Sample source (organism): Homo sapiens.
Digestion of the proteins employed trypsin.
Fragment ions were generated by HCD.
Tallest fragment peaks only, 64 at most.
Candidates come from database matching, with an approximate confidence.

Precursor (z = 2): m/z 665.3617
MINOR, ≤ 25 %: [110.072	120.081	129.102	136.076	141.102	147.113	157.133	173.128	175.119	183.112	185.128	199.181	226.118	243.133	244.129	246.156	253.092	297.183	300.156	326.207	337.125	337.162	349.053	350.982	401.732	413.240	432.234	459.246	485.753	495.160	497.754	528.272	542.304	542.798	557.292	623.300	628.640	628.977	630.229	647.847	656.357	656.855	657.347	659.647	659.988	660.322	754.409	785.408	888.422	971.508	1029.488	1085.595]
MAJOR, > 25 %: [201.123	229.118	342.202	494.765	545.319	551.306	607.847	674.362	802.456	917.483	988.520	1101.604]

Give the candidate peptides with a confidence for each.
DLLADKELWAR
Conf.: almost certain, 99%

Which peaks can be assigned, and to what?
- int. LA-CO, 157.133
- y1, 175.119
- int. LA, 185.128
- a2, 201.123
- b2, 229.118
- int. EL, 243.133
- int. DK, 244.129
- y2, 246.156
- int. LAD, 300.156
- b3, 342.202
- y6++, 401.732
- b4, 413.240
- y3, 432.234
- y7++, 459.246
- y8-H2O++, 485.753
- y8++, 494.765
- y9-H2O++, 542.304
- y4, 545.319
- y9++, 551.306
- y10++, 607.847
- b6, 656.357
- prec-NH3++, 656.855
- y5, 674.362
- b7, 785.408
- y6, 802.456
- y7, 917.483
- y8, 988.520
- y9, 1101.604